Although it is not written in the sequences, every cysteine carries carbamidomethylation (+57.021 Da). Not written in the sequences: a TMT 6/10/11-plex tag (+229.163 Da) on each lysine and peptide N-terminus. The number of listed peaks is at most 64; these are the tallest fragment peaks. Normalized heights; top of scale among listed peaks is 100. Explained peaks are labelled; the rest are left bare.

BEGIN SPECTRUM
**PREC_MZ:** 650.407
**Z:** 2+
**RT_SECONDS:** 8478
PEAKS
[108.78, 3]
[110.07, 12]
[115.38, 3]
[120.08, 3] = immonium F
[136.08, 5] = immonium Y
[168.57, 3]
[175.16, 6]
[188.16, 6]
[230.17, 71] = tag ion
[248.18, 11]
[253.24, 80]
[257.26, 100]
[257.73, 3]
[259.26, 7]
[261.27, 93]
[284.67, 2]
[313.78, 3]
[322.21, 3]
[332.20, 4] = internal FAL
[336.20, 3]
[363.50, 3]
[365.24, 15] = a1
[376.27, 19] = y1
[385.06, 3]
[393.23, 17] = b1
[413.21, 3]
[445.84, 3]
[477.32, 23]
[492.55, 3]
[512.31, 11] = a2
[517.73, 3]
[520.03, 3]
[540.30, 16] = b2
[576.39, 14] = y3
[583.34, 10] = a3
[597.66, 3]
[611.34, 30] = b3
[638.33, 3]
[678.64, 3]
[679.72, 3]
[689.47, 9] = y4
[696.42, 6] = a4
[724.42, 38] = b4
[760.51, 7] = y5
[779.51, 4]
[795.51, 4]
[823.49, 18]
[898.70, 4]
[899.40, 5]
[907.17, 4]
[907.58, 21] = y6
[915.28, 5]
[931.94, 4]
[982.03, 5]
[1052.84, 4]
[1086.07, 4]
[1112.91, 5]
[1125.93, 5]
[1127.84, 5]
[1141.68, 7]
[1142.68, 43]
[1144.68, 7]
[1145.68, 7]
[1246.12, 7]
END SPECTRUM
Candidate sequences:
#1 YFALLSK | 0.55
#2 YFLALSK | 0.20
#3 something else | 0.25

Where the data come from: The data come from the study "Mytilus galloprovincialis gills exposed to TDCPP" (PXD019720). The sample was sourced from Mytilus galloprovincialis. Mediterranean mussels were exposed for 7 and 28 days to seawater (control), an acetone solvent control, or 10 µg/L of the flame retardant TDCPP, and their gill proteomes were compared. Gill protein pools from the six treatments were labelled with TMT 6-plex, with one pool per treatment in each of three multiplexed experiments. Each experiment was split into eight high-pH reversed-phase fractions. Sample details: run type: fraction series; material: gills; mixed conditions: control, solvent control (acetone) and TDCPP 10 µg/L at 7 and 28 days; extract: high pH reversed-phase peptide fraction; fraction: fraction 8. Proteins were cut into peptides with trypsin. Instrument of acquisition: LTQ Orbitrap Elite.